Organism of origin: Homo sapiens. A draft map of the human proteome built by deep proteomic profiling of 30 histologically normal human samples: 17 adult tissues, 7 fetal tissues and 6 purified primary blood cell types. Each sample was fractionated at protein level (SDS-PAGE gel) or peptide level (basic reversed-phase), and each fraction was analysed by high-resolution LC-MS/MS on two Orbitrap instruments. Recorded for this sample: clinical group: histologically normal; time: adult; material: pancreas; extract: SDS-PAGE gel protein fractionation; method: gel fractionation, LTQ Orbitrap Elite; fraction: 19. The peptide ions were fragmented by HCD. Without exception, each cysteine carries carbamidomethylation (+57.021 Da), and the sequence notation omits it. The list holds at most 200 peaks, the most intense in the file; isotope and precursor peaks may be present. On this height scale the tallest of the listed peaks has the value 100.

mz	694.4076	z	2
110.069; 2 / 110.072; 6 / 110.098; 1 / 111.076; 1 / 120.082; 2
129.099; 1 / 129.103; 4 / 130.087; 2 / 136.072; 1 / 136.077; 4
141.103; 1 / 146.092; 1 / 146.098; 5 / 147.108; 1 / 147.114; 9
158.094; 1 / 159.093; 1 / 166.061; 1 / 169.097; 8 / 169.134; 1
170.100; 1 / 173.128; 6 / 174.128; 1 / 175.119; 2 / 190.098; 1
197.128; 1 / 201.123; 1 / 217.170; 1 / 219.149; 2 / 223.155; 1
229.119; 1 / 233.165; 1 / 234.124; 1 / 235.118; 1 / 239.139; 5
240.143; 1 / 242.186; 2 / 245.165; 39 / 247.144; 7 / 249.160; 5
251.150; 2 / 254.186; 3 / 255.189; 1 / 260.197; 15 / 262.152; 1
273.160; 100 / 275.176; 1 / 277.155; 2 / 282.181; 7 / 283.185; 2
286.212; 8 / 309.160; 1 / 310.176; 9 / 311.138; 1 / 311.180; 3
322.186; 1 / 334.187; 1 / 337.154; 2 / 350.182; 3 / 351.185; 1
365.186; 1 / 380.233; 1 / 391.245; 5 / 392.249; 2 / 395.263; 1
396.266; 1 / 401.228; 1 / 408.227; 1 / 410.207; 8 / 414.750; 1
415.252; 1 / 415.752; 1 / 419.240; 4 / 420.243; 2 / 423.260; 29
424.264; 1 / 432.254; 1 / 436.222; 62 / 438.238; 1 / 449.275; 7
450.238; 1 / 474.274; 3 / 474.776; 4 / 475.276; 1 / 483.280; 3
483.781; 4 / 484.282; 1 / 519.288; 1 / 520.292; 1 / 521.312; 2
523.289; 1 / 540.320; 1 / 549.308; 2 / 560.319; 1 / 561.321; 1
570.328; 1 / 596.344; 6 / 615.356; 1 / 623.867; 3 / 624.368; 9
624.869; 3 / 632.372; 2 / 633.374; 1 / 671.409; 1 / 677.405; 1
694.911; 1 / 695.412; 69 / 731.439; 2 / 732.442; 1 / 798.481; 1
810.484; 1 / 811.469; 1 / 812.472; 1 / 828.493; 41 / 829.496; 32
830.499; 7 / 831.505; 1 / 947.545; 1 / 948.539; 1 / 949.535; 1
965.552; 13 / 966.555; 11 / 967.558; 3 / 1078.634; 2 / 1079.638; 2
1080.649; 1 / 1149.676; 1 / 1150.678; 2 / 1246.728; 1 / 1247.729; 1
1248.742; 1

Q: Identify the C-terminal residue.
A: Arginine, symbol R.

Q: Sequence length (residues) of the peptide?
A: Length: 13 residues.

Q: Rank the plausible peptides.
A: (ac)-VPAIHPVLSGLSR
ID confidence: 0.99

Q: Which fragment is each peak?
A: 175.12 [y(1)], 262.15 [y(2)], 432.25 [y(4)], 519.29 [y(5)], 632.37 [y(6)], 731.44 [y(7)], 828.49 [y(8)], 414.75 [y(8)^2], 965.55 [y(9)], 483.28 [y(9)^2], 1078.63 [y(10)], 1149.68 [y(11)], 1246.73 [y(12)], 623.87 [y(12)^2], 239.14 [b(2)], 310.18 [b(3)], 423.26 [b(4)], 560.32 [b(5)], 158.09 [y(1)-NH3], 810.48 [y(8)-H2O], 811.47 [y(8)-NH3], 947.55 [y(9)-H2O], 474.27 [y(9)-H2O^2], 282.18 [a(3)], 395.26 [a(4)], 322.19 [internal AIH], 334.19 [internal HPV], 419.24 [internal PAIH], 110.07 [Imm-H], 111.08 [Imm-H isotope], 240.14 [b(2) isotope], 283.19 [a(3) isotope], 311.18 [b(3) isotope], 415.25 [y(8)^2 isotope], 415.75 [y(8)^2 2nd isotope], 420.24 [internal PAIH isotope], 424.26 [b(4) isotope], 520.29 [y(5) isotope], 561.32 [b(5) isotope], 633.37 [y(6) isotope], 732.44 [y(7) isotope], 812.47 [y(8)-NH3 isotope], 829.50 [y(8) isotope], 830.50 [y(8) 2nd isotope], 831.51 [y(8) 3rd isotope], 966.56 [y(9) isotope], 967.56 [y(9) 2nd isotope], 1079.64 [y(10) isotope], 1080.65 [y(10) 2nd isotope], 1150.68 [y(11) isotope]